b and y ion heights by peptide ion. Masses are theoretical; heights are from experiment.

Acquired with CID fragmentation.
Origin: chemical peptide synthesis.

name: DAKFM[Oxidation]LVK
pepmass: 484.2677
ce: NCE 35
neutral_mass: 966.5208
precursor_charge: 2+
data:
  - [821.423, 13, "b7+"]
  - [781.464, 6, "y6+"]
  - [722.354, 6, "b6+"]
  - [653.369, 34, "y5+"]
  - [609.270, 2, "b5+"]
  - [506.301, 5, "y4+"]
  - [462.235, 4, "b4+"]
  - [426.754, 100, "y7++"]
  - [391.236, 35, "y6++"]
  - [359.265, 6, "y3+"]
  - [246.181, 2, "y2+"]
  - [187.071, 1, "b2+"]
  - [147.113, 3, "y1+"]

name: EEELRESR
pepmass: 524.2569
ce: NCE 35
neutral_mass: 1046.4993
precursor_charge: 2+
data:
  - [918.464, 8, "y7+"]
  - [873.395, 11, "b7+"]
  - [789.421, 3, "y6+"]
  - [786.363, 89, "b6+"]
  - [660.379, 5, "y5+"]
  - [657.320, 11, "b5+"]
  - [547.295, 4, "y4+"]
  - [501.219, 20, "b4+"]
  - [459.736, 65, "y7++"]
  - [437.201, 5, "b7++"]
  - [395.214, 50, "y6++"]
  - [391.194, 17, "y3+"]
  - [388.135, 3, "b3+"]
  - [330.693, 63, "y5++"]
  - [329.164, 7, "b5++"]
  - [274.151, 2, "y4++"]
  - [262.151, 100, "y2+"]
  - [259.092, 2, "b2+"]
  - [175.119, 12, "y1+"]

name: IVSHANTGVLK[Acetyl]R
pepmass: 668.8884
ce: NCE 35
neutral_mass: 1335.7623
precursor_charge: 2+
data:
  - [1162.658, 9, "b11+"]
  - [1124.617, 17, "y10+"]
  - [1037.585, 7, "y9+"]
  - [992.552, 5, "b10+"]
  - [900.526, 52, "y8+"]
  - [879.468, 8, "b9+"]
  - [829.489, 49, "y7+"]
  - [780.400, 3, "b8+"]
  - [723.378, 7, "b7+"]
  - [715.446, 16, "y6+"]
  - [622.331, 7, "b6+"]
  - [614.398, 21, "y5+"]
  - [612.346, 12, "y11++"]
  - [581.833, 1, "b11++"]
  - [562.812, 100, "y10++"]
  - [557.377, 4, "y4+"]
  - [519.296, 42, "y9++"]
  - [508.288, 15, "b5+"]
  - [458.309, 13, "y3+"]
  - [450.767, 2, "y8++"]
  - [437.251, 7, "b4+"]
  - [390.704, 2, "b8++"]
  - [345.224, 4, "y2+"]
  - [300.192, 1, "b3+"]
  - [213.160, 2, "b2+"]

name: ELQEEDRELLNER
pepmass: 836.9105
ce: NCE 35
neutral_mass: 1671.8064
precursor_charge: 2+
data:
  - [1498.702, 30, "b12+"]
  - [1369.659, 2, "b11+"]
  - [1302.628, 4, "y10+"]
  - [1255.616, 5, "b10+"]
  - [1173.586, 6, "y9+"]
  - [1142.532, 13, "b9+"]
  - [1044.543, 8, "y8+"]
  - [1029.448, 13, "b8+"]
  - [929.516, 22, "y7+"]
  - [900.406, 15, "b7+"]
  - [773.415, 52, "y6+"]
  - [772.389, 100, "y12++"]
  - [749.855, 8, "b12++"]
  - [744.305, 19, "b6+"]
  - [715.847, 11, "y11++"]
  - [685.333, 5, "b11++"]
  - [651.818, 13, "y10++"]
  - [644.373, 28, "y5+"]
  - [628.312, 2, "b10++"]
  - [587.297, 8, "y9++"]
  - [571.770, 3, "b9++"]
  - [531.289, 12, "y4+"]
  - [522.775, 17, "y8++"]
  - [515.228, 6, "b8++"]
  - [500.235, 1, "b4+"]
  - [465.262, 63, "y7++"]
  - [418.204, 4, "y3+"]
  - [387.211, 8, "y6++"]
  - [371.193, 5, "b3+"]
  - [304.162, 7, "y2+"]

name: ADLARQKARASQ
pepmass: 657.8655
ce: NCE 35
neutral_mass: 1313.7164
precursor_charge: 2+
data:
  - [788.437, 3, "y7+"]
  - [584.831, 5, "b11++"]
  - [564.833, 100, "y10++"]
  - [541.315, 1, "b10++"]
  - [532.284, 2, "y5+"]
  - [527.294, 3, "b5+"]
  - [505.796, 3, "b9++"]